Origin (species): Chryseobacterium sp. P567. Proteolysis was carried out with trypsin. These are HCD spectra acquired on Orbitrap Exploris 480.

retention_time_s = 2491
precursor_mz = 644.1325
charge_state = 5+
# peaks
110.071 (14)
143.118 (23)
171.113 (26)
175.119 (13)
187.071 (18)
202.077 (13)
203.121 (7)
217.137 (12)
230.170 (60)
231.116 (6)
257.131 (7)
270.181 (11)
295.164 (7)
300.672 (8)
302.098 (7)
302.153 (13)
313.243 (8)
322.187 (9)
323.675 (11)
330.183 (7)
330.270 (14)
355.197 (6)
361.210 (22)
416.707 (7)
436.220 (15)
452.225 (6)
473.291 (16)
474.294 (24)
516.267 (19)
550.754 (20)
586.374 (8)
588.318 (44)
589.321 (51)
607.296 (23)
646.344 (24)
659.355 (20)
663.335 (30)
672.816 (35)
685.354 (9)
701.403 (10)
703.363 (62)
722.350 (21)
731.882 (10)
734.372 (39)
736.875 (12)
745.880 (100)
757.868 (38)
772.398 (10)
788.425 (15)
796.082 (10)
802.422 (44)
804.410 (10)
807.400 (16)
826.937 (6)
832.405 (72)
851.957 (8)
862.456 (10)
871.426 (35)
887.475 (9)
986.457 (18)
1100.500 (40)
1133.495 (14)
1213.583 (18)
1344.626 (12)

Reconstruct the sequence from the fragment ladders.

For precursor m/z 644.1325 and charge 5+: neutral mass 3215.626 Da.

y ladder, starting at 19.018 for water plus a proton, read from the C-terminus:
y1 175.119: +156.101 = R
y2 322.187: +147.068 = F
y4 516.267: +194.080 = a gap that may be G + H (this step gives no order)
y5 663.335: +147.068 = F
y6 734.372: +71.037 = A
y7 871.426: +137.054 = H
y8 986.457: +115.031 = D
y9 1100.500: +114.043 = N
y10 1213.583: +113.083 = L/I
y11 1344.626: +131.043 = M
Gap between the last y ion and the whole peptide (MH+): 1872.01 = a gap that this step does not resolve

b ions in order from the N-terminus, measured from a proton (1.007):
b1 361.210: +360.203 = M with the terminal +229.16
b2 474.294: +113.084 = L/I
b3 589.321: +115.027 = D
b4 646.344: +57.023 = G
b5 703.363: +57.019 = G
b6 832.405: +129.042 = E
b 1133.495: +301.090 = a gap that may be D + W (this step gives no order)

Across the two ladders, b 1133.495 to the complement of y 1344.626: 739.52 = a gap that this step does not resolve

Sequence with mass gaps: (tmt)-MLDGGE[301.090 Da][739.52 Da]MLNDHAF[194.080 Da]FR. L is written for L/I.

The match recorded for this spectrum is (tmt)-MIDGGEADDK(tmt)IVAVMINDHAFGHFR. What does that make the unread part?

ADD accounts for the 301.090 gap (calc. 301.091).
K(tmt)IVAV accounts for the 739.52 gap (calc. 739.516).
GH accounts for the 194.080 gap (calc. 194.080).
Calculated mass 3215.626 Da; observed 3215.626 Da.

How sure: very strong
Explained peaks:
Imm-H: 110.071
VA-CO internal: 143.118
VA internal: 171.113
y1: 175.119
GE internal: 187.071
VM-CO internal: 203.121
cleaved tag: 230.170
VM internal: 231.116
VAV internal: 270.181
ADD internal: 302.098
AVM internal: 302.153
y2: 322.187
b1: 361.210
y7(2+): 436.220
DK(tmt) internal: 473.291
b2: 474.294
y4: 516.267
y9(2+): 550.754
DK(tmt)I internal: 586.374
DDK(tmt) internal: 588.318
b3: 589.321
y10(2+): 607.296
b4: 646.344
ADDK(tmt) internal: 659.355
y5: 663.335
y11(2+): 672.816
b5-H2O: 685.354
DDK(tmt)I internal: 701.403
b5: 703.363
y12(2+): 722.350
y6: 734.372
b10-H2O(2+): 736.875
b10(2+): 745.880
y13(2+): 757.868
b11(2+): 802.422
a6: 804.410
y14(2+): 807.400
b6: 832.405
b12(2+): 851.957
y7: 871.426
b13(2+): 887.475
y8: 986.457
y9: 1100.500
b9: 1133.495
y10: 1213.583
y11: 1344.626